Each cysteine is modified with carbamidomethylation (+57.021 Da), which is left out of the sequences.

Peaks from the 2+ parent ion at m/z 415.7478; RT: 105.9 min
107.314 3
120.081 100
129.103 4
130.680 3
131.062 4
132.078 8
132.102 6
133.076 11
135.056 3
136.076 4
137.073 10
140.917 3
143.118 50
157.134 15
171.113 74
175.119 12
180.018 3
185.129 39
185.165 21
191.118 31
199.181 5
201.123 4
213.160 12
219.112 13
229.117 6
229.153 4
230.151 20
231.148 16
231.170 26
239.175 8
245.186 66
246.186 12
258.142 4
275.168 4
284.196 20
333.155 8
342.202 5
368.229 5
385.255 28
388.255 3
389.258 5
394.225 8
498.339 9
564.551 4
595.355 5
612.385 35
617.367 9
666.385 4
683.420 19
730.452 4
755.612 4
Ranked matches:
1. FANLPLR | 99%
Modifications: none | Monoisotopic mass: 829.4810 Da | Precursor mass error: +0.0 ppm | Matched intensity: 35% | Cleavages seen: 5 of 6 | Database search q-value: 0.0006 | Source protein: Leucine-rich repeat-containing N-terminal plant-type domain-containing protein (LOC112273894, A0A7I4CB87) | Residues: 163-169 | Protein's organism: Physcomitrium patens | Observed mass: 829.481 Da
Peak identities: F immonium (120.081), y1 (175.119), a2 (191.118), b2 (219.112), b3 (333.155), y3-NH3 (368.229), y3 (385.255), y4 (498.339), y5-NH3 (595.355), y5 (612.385), y6-NH3 (666.385), y6 (683.420)

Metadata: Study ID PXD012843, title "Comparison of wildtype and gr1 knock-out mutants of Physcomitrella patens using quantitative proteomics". In terms of species, the sample is from Physcomitrium patens. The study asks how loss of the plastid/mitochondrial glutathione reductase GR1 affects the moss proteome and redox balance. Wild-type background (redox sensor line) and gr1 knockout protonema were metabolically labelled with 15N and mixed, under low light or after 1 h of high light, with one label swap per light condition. Sample conditions: material: protonema; treatment: low light; mixed genotypes: wild type background (plastid roGFP2 sensor line) and gr1 knockout. Digestion: trypsin. Instrument = Q Exactive; fragmentation = HCD.